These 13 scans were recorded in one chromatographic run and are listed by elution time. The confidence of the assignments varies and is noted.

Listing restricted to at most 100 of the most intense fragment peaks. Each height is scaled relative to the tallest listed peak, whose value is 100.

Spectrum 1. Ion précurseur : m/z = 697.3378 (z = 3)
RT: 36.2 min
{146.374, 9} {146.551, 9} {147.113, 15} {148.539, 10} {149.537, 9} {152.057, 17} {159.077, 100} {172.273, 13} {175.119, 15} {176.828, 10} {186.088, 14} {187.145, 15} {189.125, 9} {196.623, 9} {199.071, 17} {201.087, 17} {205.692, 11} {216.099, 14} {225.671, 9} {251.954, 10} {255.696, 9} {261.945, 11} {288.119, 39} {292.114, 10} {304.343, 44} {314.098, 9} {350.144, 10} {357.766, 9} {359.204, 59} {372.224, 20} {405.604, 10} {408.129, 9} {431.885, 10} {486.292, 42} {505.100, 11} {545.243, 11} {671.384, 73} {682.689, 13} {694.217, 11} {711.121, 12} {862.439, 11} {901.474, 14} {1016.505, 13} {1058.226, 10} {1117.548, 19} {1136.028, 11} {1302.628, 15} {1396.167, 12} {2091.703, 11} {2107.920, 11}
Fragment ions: no ion series assigned
Top candidate: no reliable match
Precursor neutral mass: 2088.992 Da

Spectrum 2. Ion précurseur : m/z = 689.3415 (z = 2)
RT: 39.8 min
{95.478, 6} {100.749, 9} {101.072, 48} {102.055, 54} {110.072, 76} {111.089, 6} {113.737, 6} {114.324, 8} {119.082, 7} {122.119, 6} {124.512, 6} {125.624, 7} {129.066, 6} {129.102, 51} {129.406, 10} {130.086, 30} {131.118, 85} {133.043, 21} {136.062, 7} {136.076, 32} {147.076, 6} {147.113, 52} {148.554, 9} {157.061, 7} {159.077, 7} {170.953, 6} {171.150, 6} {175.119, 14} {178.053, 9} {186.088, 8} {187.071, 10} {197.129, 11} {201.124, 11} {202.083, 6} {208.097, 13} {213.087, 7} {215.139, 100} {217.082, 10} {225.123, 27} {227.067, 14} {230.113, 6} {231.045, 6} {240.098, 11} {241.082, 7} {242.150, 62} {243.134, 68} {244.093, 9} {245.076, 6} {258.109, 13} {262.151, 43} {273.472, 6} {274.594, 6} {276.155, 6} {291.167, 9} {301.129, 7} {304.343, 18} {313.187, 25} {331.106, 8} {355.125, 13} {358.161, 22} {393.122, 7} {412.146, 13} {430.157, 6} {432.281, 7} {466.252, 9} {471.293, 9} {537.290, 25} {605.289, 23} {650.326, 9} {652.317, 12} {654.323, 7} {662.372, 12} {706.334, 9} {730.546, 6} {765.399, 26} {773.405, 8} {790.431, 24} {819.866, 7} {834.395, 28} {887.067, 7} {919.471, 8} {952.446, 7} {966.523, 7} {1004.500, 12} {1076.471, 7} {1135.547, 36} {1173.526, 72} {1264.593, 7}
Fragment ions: 101.072 (imm(Q)) | 102.055 (imm(E)) | 129.102 (y1-18) | 130.086 (y1-17) | 147.113 (y1) | 215.139 (a2) | 225.123 (b2-18) | 243.134 (b2) | 358.161 (b3) | 432.281 (y4) | 662.372 (y6) | 773.405 (y7-17) | 790.431 (y7) | 919.471 (y8) | 1135.547 (y10) | 1264.593 (y11)
Top candidate: LEDTEQETATLK, probability 99%
Elemental formula: C57H96N14O25
Precursor neutral mass: 1376.668 Da
Order not fixed by the main ion series: E7-T8, A9-L11

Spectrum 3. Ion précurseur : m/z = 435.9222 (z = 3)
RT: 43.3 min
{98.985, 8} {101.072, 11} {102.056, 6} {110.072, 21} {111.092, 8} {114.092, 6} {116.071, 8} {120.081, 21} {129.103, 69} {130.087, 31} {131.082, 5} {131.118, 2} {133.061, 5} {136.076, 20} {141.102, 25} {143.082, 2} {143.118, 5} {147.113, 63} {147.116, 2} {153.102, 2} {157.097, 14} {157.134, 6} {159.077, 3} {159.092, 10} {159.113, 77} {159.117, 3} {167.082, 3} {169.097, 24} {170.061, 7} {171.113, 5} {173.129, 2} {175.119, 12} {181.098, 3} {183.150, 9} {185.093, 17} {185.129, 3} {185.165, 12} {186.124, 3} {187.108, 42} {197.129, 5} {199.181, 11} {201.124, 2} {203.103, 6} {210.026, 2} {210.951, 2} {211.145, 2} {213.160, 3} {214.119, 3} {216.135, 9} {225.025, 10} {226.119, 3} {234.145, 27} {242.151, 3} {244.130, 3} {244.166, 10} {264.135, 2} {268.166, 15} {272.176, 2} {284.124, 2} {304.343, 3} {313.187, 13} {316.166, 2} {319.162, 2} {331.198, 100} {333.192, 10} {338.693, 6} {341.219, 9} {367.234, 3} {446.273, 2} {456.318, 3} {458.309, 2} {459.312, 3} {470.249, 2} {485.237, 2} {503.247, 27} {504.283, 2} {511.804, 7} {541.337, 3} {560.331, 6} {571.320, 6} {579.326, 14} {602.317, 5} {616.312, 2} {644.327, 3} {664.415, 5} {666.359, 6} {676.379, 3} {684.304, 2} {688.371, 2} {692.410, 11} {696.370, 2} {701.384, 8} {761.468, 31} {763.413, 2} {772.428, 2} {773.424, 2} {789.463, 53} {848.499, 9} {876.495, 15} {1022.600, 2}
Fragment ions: 102.056 (imm(E)) | 129.103 (y1-18) | 130.087 (y1-17) | 147.113 (y1) | 157.097 (y3-18(2+)) | 159.113 (a2) | 169.097 (b2-18) | 187.108 (b2) | 216.135 (y2-18) | 234.145 (y2) | 313.187 (y3-18) | 331.198 (y3) | 511.804 (y9(2+)) | 541.337 (y5) | 560.331 (y10(2+)) | 571.320 (b11-18(2+)) | 579.326 (int PPRVE) | 676.379 (int PPRVEP) | 692.410 (int PRVEPI) | 1022.600 (y9)
Top candidate: VSPPRVEPIPSK, probability 85%
Elemental formula: C59H100N16O17
Precursor neutral mass: 1304.745 Da
Order not fixed by the main ion series: V1-S2, P4-E7, P8-I9

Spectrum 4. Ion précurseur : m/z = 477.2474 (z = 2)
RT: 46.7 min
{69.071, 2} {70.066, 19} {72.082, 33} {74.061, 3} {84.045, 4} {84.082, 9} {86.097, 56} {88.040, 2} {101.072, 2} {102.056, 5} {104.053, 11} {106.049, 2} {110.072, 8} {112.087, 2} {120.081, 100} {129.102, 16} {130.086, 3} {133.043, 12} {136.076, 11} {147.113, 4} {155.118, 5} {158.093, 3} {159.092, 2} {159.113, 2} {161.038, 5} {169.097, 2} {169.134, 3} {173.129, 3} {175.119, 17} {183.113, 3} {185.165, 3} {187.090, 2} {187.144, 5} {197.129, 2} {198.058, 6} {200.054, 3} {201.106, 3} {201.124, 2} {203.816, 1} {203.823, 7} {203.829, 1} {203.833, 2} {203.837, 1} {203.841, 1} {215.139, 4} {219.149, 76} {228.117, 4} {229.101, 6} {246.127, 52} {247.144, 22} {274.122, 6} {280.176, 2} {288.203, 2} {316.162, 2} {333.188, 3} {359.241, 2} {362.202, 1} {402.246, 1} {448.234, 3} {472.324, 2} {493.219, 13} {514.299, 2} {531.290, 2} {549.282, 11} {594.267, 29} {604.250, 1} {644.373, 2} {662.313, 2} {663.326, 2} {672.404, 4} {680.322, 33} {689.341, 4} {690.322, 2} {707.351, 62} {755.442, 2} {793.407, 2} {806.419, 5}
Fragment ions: 72.082 (imm(V)) | 74.061 (imm(T)) | 86.097 (imm(L/I)) | 112.087 (imm(R-17)) | 120.081 (imm(F)) | 133.043 (imm(C(cam))) | 158.093 (y1-17) | 175.119 (y1) | 187.144 (int LT-28) | 197.129 (int LT-18) | 215.139 (int LT) | 219.149 (a2) | 247.144 (b2) | 316.162 (y3-17) | 333.188 (y3) | 493.219 (y4) | 594.267 (y5) | 689.341 (y6-18) | 690.322 (y6-17) | 707.351 (y6) | 806.419 (y7)
Top candidate: FVLTC[+57.0215]GTR, probability 95%
Elemental formula: C41H68N12O12S
Precursor neutral mass: 952.480 Da
Order not fixed by the main ion series: G6-T7

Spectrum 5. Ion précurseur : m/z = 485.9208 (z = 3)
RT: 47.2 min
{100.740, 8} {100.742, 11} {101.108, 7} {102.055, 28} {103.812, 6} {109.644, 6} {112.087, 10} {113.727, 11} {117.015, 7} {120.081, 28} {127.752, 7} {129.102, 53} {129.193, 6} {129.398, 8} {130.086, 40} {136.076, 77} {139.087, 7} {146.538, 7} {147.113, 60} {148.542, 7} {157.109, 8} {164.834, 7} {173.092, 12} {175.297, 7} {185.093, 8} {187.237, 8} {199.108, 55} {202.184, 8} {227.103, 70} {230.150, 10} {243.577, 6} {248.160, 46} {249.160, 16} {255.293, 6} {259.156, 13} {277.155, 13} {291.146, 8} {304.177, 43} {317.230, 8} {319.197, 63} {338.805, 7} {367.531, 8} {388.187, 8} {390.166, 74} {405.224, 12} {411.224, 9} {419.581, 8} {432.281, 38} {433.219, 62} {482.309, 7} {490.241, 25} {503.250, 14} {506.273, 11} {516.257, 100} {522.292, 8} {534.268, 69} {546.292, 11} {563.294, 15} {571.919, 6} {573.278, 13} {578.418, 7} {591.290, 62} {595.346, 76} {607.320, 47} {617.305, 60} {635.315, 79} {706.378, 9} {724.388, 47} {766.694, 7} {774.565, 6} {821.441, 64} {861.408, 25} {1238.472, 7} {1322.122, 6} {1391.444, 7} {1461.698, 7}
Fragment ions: no ion series assigned
Top candidate: none found
Precursor neutral mass: 1454.741 Da

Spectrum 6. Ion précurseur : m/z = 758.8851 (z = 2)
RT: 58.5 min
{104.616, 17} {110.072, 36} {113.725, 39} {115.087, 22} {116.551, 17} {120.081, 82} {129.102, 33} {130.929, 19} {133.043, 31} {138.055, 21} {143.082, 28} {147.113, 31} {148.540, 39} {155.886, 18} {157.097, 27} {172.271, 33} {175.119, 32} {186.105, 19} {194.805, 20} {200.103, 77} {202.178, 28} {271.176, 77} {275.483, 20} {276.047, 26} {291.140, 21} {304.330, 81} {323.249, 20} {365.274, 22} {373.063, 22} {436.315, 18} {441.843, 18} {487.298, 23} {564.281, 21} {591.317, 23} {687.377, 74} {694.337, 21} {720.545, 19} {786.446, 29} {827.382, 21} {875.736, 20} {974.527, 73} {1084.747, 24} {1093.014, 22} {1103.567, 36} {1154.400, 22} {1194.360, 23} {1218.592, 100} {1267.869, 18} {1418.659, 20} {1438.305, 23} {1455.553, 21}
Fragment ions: 115.087 (a2) | 143.082 (b2) | 175.119 (y1) | 200.103 (b3) | 487.298 (y4) | 687.377 (y6) | 786.446 (y7) | 974.527 (y9) | 1103.567 (y10) | 1218.592 (y11)
Top candidate: AAGVDESTVAEQLAR, probability 99%
Elemental formula: C62H105N19O25
Precursor neutral mass: 1515.756 Da
Order not fixed by the main ion series: S7-T8, A10-E11, Q12-A14

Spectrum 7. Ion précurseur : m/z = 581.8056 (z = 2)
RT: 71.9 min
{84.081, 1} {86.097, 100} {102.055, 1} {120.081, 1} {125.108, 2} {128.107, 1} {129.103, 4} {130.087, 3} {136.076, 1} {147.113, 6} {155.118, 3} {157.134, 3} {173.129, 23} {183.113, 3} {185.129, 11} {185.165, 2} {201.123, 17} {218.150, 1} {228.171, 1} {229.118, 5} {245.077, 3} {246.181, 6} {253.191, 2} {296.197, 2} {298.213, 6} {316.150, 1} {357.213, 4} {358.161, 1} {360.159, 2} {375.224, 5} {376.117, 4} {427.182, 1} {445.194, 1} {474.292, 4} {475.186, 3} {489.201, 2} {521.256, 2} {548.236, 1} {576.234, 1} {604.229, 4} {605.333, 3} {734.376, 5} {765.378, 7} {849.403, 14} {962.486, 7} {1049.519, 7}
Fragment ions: 84.081 (imm(K-17)) | 86.097 (imm(L/I)) | 102.055 (imm(E)) | 129.103 (y1-18) | 130.087 (y1-17) | 147.113 (y1) | 173.129 (int LS-28) | 183.113 (int LS-18) | 201.123 (int LS) | 229.118 (int ID) | 245.077 (int DE) | 358.161 (int IDE) | 360.159 (b3) | 489.201 (b4) | 576.234 (a5) | 604.229 (b5)
Top candidate: MIDEDLVLSK, probability 45%; else LLSDMASAQVK, probability 10%
Precursor neutral mass: 1161.597 Da

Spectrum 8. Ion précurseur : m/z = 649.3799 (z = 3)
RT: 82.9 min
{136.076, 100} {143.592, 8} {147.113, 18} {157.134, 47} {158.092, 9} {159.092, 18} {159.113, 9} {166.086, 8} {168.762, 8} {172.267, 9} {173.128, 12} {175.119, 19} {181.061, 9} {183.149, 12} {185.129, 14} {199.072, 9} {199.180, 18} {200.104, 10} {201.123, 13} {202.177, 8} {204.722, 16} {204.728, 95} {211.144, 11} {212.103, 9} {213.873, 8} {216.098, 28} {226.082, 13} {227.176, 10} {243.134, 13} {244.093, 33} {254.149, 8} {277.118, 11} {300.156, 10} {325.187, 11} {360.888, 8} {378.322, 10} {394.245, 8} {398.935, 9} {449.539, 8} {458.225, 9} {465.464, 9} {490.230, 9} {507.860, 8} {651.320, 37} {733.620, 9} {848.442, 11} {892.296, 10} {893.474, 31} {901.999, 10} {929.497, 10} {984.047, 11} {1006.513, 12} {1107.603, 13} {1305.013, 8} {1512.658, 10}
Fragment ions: no ion series assigned
Top candidate: not identified
Precursor neutral mass: 1945.118 Da

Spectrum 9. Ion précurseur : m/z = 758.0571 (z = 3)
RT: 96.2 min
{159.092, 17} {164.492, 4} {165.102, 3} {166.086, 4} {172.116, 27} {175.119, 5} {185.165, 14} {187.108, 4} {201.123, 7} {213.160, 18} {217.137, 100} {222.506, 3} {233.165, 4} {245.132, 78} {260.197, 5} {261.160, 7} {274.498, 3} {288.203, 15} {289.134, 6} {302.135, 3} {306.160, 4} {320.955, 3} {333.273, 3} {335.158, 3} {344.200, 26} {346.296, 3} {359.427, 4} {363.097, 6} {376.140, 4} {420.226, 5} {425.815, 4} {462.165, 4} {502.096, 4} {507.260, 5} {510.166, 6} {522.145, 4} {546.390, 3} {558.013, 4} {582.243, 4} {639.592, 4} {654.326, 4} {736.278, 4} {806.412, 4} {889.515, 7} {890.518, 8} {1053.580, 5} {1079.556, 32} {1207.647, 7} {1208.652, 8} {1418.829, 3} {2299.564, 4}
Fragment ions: 185.165 (int IV-28) | 213.160 (int IV) | 217.137 (a2) | 233.165 (int LF-28) | 245.132 (b2) | 260.197 (y2) | 261.160 (int LF) | 302.135 (int SDV) | 344.200 (b3) | 363.097 (int C[+57.0215]SD) | 420.226 (y3) | 462.165 (int C[+57.0215]SDV) | 507.260 (y4) | 510.166 (int FC[+57.0215]SD) | 654.326 (y5) | 1079.556 (y9) | 1207.647 (y10) | 1208.652 (y10 iso1)
Top candidate: MIVLFC[+57.0215]SDVKPSQIFSC[+57.0215]LK, probability 90%
Elemental formula: C102H166N24O28S3
Precursor neutral mass: 2271.149 Da
Order not fixed by the main ion series: M1-I2, L4-V9, P11-I14, L18-K19

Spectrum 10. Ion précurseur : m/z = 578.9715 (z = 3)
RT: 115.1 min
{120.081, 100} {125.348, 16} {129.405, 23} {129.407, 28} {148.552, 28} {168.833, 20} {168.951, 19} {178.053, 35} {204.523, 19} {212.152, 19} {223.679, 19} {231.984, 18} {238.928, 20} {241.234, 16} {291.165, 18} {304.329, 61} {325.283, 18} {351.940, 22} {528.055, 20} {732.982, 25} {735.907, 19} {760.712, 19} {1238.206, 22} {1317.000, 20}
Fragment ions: no ion series assigned
Top candidate: no peptide assigned
Precursor neutral mass: 1733.893 Da

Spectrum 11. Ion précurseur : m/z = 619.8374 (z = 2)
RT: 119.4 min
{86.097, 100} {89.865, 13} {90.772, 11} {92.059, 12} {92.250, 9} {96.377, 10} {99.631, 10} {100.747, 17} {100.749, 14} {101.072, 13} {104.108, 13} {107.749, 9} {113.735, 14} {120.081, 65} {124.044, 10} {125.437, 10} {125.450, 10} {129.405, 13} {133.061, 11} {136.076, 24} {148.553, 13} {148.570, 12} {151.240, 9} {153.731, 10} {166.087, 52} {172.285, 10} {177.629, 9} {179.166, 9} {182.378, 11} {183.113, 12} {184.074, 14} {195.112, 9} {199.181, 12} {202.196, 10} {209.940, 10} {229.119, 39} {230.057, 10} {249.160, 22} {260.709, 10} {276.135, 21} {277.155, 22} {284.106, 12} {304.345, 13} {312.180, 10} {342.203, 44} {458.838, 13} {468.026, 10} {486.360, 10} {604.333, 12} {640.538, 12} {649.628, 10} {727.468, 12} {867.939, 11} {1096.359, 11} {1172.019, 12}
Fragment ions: 86.097 (imm(L/I)) | 101.072 (imm(Q)) | 120.081 (imm(F)) | 136.076 (imm(Y)) | 166.087 (y1) | 249.160 (a2) | 276.135 (y2-18) | 277.155 (b2) | 342.203 (int DIL) | 604.333 (b5)
Top candidate: YLVDILLDQF, probability 55%
Precursor neutral mass: 1237.660 Da

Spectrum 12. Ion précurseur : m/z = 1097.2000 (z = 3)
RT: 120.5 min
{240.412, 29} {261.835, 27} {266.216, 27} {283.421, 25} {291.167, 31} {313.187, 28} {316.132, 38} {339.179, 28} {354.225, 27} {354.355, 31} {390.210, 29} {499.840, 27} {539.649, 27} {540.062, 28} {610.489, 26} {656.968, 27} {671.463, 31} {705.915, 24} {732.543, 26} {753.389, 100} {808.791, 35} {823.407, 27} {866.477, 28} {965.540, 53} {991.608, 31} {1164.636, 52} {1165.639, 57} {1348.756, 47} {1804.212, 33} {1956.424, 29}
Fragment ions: no ion series assigned
Top candidate: no reliable match
Precursor neutral mass: 3288.578 Da

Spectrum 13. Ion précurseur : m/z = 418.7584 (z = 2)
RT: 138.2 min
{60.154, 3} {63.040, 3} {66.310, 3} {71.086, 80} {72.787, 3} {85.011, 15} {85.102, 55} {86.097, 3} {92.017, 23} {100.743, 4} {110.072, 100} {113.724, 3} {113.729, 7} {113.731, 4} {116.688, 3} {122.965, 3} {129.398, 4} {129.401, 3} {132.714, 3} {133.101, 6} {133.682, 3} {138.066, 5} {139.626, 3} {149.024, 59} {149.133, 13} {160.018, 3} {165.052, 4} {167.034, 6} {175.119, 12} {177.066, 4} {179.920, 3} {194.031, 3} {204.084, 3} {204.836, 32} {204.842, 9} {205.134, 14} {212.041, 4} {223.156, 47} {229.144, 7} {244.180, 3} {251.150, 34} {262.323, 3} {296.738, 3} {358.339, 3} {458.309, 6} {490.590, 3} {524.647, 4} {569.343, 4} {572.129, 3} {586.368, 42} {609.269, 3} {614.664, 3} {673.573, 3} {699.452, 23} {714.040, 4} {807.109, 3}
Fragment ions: no ion series assigned
Top candidate: no confident match
Precursor neutral mass: 835.502 Da

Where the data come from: The digesting enzyme was trypsin. Instrument of acquisition: Q Exactive.